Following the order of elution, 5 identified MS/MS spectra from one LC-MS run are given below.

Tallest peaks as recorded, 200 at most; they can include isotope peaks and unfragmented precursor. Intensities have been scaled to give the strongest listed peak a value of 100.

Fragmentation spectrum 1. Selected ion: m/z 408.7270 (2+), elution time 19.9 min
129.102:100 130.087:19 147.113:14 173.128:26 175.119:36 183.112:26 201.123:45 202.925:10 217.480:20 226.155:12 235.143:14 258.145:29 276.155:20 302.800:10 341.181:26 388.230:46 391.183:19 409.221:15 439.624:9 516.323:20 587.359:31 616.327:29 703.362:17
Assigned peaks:
y1-H2O 129.10
y1-NH3 130.09
y1 147.11
a2 173.13
b2-H2O 183.11
b2 201.12
internal PK 226.16
y2-H2O 258.15
y2 276.16
internal PKD 341.18
y3 391.18
y5 616.33
y6 703.36
Peptide matches: {"ISPKDEK": "99%"}
PTMs: none | Theoretical neutral mass: 815.4389 Da | Precursor mass error: +0.7 ppm | Matched intensity: 65% | Backbone bonds with an ion: 5 of 6 | Order not fixed by the main ion series: P3-K4

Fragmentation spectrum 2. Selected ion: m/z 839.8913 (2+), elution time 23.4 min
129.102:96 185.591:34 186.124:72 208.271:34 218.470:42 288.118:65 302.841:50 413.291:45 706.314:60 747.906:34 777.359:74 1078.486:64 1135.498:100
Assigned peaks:
internal GK 186.12
b3 288.12
y7 706.31
y8 777.36
y11 1078.49
y12 1135.50
Peptide matches: {"TEGAGKGPGFAGSGSQDR": "90%"}
PTMs: none | Theoretical neutral mass: 1677.7707 Da | Precursor mass error: -1.6 ppm | Matched intensity: 56% | Backbone bonds with an ion: 5 of 17 | Order not fixed by the main ion series: T1-G3, A4-K6, P8-F10, G12-R18

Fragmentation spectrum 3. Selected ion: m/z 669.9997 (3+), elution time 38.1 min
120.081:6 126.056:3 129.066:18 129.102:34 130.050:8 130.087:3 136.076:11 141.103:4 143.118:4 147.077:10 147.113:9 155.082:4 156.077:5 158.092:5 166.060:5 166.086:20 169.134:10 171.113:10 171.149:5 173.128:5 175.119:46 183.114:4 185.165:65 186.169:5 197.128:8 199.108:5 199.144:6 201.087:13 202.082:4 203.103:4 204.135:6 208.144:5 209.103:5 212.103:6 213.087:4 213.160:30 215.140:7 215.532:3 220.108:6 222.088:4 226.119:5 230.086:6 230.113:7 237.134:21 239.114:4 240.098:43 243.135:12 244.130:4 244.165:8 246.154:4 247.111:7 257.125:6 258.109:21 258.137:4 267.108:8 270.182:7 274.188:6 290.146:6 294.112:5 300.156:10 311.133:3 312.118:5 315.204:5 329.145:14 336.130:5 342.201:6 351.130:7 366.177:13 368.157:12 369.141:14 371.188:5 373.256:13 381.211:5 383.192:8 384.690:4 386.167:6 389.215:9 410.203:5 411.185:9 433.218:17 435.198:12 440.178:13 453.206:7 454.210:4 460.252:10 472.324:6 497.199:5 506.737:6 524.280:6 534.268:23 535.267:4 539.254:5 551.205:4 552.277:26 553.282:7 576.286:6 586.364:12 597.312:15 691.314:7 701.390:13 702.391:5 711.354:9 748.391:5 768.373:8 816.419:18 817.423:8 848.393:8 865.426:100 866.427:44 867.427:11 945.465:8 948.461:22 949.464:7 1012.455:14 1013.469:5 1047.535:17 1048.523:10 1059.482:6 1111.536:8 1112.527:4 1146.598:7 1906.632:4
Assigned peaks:
y1-NH3 158.09
y1 175.12
b2 237.13
y2 274.19
internal DNV 329.15
b3 366.18
y3 373.26
b4-H2O 435.20
b4 453.21
b4 iso1 454.21
y4 472.32
a5 524.28
b5-H2O 534.27
b5-H2O iso1 535.27
b5 552.28
b5 iso1 553.28
y5 586.36
y6 701.39
y6 iso1 702.39
b7 748.39
y7 816.42
y7 iso1 817.42
y8 945.47
Peptide matches: {"VHESVPVSNNEDDNVVVR": "90%"}
PTMs: none | Theoretical neutral mass: 2006.9657 Da | Precursor mass error: +5.7 ppm | Matched intensity: 22% | Backbone bonds with an ion: 13 of 17 | Order not fixed by the main ion series: V1-H2, P6-V7, S8-N10

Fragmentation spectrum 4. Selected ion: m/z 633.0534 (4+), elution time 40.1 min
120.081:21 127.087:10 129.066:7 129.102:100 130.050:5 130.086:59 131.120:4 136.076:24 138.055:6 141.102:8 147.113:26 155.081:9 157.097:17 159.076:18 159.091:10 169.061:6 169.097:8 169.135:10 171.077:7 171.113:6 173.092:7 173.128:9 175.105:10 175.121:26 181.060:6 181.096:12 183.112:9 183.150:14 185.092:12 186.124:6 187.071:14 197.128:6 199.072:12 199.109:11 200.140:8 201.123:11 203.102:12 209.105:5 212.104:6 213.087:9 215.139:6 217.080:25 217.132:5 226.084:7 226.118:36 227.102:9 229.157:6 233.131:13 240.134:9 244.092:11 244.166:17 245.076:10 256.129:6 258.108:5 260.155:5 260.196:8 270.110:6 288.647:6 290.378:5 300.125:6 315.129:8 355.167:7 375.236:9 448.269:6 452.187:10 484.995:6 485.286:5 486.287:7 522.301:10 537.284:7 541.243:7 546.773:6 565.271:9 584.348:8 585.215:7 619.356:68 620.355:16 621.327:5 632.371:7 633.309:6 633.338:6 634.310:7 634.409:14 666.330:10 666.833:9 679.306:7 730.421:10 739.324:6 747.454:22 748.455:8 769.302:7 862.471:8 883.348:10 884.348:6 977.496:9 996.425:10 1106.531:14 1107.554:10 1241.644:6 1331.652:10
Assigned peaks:
immonium F 120.08
a2 175.11
y1 175.12
b2-H2O 185.09
b2 203.10
internal DAA 258.11
internal AEN 315.13
y3 375.24
internal HAEN 452.19
y4 522.30
internal PQEDD 585.22
y5 619.36
y5 iso1 620.36
y11++ 666.33
y11++ iso1 666.83
y6-NH3 730.42
y6 747.45
y6 iso1 748.46
y7 862.47
b17-NH3++ 883.35
y8 977.50
y9 1106.53
y11 1331.65
Peptide matches: {"TTDAASSHAENIPQEDDKPFTVR": "90%"}
PTMs: none | Theoretical neutral mass: 2528.1779 Da | Precursor mass error: +2.6 ppm | Matched intensity: 28% | Backbone bonds with an ion: 10 of 22 | Order not fixed by the main ion series: D3-I12, P13-Q14, T21-V22

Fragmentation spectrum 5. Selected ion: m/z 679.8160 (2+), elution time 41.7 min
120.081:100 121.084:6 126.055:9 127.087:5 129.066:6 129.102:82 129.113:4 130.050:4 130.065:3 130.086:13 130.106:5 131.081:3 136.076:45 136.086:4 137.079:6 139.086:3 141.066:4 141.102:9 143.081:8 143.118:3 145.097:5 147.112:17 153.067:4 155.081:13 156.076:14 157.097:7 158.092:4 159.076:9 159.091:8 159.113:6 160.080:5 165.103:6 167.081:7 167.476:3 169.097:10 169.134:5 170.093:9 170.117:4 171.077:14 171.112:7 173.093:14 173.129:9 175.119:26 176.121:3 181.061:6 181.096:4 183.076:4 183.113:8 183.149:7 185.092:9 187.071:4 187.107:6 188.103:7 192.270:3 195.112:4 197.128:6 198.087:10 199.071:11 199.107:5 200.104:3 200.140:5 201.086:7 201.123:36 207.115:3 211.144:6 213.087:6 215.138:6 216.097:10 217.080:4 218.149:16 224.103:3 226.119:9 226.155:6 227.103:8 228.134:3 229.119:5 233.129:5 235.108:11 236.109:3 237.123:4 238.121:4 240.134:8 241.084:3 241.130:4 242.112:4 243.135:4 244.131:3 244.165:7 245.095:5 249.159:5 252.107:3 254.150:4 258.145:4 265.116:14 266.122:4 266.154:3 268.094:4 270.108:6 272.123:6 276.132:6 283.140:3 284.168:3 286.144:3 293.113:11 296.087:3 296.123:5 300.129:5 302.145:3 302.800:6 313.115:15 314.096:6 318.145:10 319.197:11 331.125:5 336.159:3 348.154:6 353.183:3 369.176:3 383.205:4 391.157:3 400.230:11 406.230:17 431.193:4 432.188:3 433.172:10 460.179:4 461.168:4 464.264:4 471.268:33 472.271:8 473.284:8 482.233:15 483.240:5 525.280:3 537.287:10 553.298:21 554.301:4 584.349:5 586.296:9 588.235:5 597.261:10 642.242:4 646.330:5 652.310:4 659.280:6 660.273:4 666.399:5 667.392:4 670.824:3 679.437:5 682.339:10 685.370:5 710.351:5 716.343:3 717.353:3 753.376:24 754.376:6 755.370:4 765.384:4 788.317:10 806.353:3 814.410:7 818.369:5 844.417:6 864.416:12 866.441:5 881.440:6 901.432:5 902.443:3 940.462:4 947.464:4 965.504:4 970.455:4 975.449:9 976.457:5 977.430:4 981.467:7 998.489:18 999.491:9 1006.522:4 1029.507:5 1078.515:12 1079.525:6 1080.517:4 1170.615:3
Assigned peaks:
immonium F 120.08
immonium F iso1 121.08
y1-H2O 129.10
y1-NH3 130.09
y1 147.11
a2 188.10
b2-H2O 198.09
b2-NH3 199.07
y2-H2O 200.14
y2-NH3 201.12
b2 216.10
y2 218.15
b3-H2O 313.12
b3-NH3 314.10
y3 319.20
b3 331.13
internal AEF 348.15
y4 406.23
b4-H2O 460.18
b4-NH3 461.17
y5 553.30
y5 iso1 554.30
b5-H2O 588.24
b6-H2O 659.28
y6 682.34
y7 753.38
y7 iso1 754.38
b7-H2O 788.32
y8-NH3 864.42
y8 881.44
Peptide matches: {"QSDFQAEFSTAK": "99%"}
PTMs: none | Theoretical neutral mass: 1357.6150 Da | Precursor mass error: +1.8 ppm | Matched intensity: 33% | Backbone bonds with an ion: 10 of 11 | Order not fixed by the main ion series: Q1-S2

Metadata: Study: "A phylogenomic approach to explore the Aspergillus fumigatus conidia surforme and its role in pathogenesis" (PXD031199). Trypsin shaving of the conidial surface of four Aspergillus species (A. fumigatus, A. fischeri, A. oerlinghausenensis, A. lentulus) in resting and swollen (4 h germinated) conidia. The aim is to find surface proteins unique to A. fumigatus. Three biological replicates per species. Experimental condition: material: conidial surface peptides (trypsin shaving); medium: potato dextrose agar. enzyme=trypsin. Note that the instrument was Q Exactive HF.